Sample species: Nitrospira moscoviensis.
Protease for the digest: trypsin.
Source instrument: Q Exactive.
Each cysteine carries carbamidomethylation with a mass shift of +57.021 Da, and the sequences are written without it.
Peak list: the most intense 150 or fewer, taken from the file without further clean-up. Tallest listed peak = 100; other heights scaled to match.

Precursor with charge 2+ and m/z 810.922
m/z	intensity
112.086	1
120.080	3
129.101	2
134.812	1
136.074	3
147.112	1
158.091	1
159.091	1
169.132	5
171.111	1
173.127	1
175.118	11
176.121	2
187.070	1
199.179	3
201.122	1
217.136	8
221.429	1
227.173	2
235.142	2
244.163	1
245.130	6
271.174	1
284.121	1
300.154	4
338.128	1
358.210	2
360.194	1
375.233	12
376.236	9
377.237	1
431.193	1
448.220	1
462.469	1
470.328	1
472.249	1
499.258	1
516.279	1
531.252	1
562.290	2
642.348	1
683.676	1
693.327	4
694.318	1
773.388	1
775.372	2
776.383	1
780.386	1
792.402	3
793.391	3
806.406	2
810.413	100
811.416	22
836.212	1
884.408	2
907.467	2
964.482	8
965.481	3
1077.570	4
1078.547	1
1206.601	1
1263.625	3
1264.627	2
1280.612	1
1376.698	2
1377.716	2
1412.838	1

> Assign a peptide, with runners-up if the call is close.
{"IMLGELGTLMTTGQR": 0.99}

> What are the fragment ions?
112.086 R-NH3 immonium; 158.091 y1-NH3; 171.111 internal LG; 175.118 y1; 176.121 y1 13C; 187.070 internal GE; 217.136 a2; 245.130 b2; 300.154 internal LGE; 358.210 b3; 360.194 y3; 431.193 internal MLGE; 562.290 y5; 693.327 y6; 806.406 y7; 907.467 y8; 964.482 y9; 965.481 y9 13C; 1077.570 y10; 1206.601 y11; 1263.625 y12; 1264.627 y12 13C; 1376.698 y13